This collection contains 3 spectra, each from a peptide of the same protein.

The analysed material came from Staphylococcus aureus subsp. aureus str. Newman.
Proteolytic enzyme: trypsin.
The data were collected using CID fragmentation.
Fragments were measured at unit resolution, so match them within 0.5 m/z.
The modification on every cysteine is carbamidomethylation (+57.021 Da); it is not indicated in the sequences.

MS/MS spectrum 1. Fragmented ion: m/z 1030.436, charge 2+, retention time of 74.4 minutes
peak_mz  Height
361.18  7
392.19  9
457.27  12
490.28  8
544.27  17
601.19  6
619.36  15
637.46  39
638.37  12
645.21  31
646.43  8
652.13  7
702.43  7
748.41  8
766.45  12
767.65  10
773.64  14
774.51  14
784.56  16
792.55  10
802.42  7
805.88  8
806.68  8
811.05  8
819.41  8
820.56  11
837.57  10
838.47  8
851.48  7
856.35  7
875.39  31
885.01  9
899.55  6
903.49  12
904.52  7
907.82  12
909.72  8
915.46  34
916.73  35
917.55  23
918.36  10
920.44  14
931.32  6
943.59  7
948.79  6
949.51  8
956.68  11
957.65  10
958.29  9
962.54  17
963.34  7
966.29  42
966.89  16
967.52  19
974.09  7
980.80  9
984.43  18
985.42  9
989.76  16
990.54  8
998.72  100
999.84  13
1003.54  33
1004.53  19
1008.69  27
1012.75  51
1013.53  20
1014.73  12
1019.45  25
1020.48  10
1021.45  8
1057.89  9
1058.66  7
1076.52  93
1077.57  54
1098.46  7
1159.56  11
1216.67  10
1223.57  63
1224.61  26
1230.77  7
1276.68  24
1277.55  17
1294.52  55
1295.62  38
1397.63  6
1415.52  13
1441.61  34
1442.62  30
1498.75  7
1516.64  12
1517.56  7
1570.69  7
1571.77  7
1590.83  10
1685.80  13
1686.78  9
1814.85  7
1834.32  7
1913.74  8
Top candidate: LNM[+15.9949]DEFAM[+15.9949]GGSTETSYFK (0.99)
Assigned peaks: [(1076.52, "y10"), (1223.57, "y11"), (1294.52, "y12"), (1077.57, "y10 13C"), (966.29, "b8-H2O"), (1295.62, "y12 13C"), (916.73, "y16 2+"), (1441.61, "y13"), (875.39, "y7"), (645.21, "y5"), (1442.62, "y13 13C"), (1224.61, "y11 13C"), (1019.45, "y9"), (984.43, "b8"), (962.54, "y8"), (544.27, "y4"), (619.36, "b5"), (1415.52, "b13"), (1685.80, "y15"), (457.27, "y3"), (1516.64, "b14"), (1020.48, "y9 13C"), (985.42, "b8 13C"), (1686.78, "y15 13C"), (1913.74, "b17"), (748.41, "b6-H2O"), (490.28, "b4"), (819.41, "b7-H2O"), (1570.69, "y14"), (1517.56, "b14 13C"), (1098.46, "b10"), (1814.85, "y16-H2O"), (1571.77, "y14 13C"), (974.09, "y17 2+"), (601.19, "b5-H2O"), (1397.63, "b13-H2O")]

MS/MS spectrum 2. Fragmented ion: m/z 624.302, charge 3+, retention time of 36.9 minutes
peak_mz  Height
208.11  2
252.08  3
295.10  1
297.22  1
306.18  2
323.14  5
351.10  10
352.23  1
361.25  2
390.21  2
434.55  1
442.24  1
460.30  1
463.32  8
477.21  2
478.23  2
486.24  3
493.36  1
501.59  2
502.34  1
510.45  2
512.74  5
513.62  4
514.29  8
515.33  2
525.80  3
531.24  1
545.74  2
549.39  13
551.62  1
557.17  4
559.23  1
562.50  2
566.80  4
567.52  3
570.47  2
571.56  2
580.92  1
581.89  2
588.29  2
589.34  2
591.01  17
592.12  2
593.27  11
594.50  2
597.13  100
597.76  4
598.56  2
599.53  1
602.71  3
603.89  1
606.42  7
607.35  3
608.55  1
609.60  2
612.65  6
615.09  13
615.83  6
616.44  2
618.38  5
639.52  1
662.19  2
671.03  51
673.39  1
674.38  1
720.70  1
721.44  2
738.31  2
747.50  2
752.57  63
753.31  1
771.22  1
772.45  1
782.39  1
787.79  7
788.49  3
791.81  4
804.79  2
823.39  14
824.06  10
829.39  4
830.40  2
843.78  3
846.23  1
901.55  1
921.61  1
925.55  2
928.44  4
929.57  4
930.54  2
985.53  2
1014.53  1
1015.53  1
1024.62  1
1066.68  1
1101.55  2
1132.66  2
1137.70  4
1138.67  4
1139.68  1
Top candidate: QPAAYCGVVGM[+15.9949]KPTYGR (0.99)
Assigned peaks: [(752.57, "y13 2+"), (671.03, "y12 2+"), (591.01, "y11 2+"), (823.39, "y15 2+"), (549.39, "y15 3+"), (593.27, "y5"), (351.10, "b4-NH3"), (514.29, "b5-NH3"), (463.32, "y8 2+"), (787.79, "y14 2+"), (512.74, "y9 2+"), (829.39, "b8-H2O"), (928.44, "b9-H2O"), (562.50, "y10 2+"), (515.33, "b5-NH3 13C"), (352.23, "b4-NH3 13C")]

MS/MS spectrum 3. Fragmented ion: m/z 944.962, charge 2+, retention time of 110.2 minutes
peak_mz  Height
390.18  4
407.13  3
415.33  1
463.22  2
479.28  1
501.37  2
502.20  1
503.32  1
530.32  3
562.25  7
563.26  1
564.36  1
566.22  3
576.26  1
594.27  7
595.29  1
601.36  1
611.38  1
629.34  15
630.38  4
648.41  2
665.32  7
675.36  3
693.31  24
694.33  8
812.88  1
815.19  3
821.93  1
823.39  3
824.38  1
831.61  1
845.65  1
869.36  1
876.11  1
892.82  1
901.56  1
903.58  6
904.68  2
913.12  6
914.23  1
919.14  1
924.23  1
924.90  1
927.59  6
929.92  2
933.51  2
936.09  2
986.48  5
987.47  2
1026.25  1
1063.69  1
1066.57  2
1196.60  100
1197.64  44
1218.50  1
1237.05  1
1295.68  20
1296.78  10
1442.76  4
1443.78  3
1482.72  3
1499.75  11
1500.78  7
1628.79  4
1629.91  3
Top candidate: M[+15.9949]LEGFVPIYESTVMEK (0.90)
Assigned peaks: [(1196.60, "y10"), (1197.64, "y10 13C"), (693.31, "b6"), (1295.68, "y11"), (1499.75, "y13"), (1296.78, "y11 13C"), (694.33, "y6"), (665.32, "a6"), (1500.78, "y13 13C"), (594.27, "b5"), (903.58, "b8"), (986.48, "y8"), (1442.76, "y12"), (1628.79, "y14"), (675.36, "b6-H2O"), (823.39, "y7"), (815.19, "y14 2+"), (407.13, "y3"), (1629.91, "y14 13C"), (566.22, "a5"), (1443.78, "y12 13C"), (648.41, "y11 2+"), (1066.57, "b9"), (987.47, "y8 13C"), (904.68, "b8 13C"), (824.38, "y7 13C"), (595.29, "b5 13C")]

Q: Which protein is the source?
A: Glutamyl-tRNA(Gln) amidotransferase subunit A (gatA, A6QIC8).

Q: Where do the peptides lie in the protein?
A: MLEGFVPIYESTVMEK (95-110), LNMDEFAMGGSTETSYFK (122-139), QPAAYCGVVGMKPTYGR (181-197).

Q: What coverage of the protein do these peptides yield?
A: That is 51 of 485 residues, so 11%.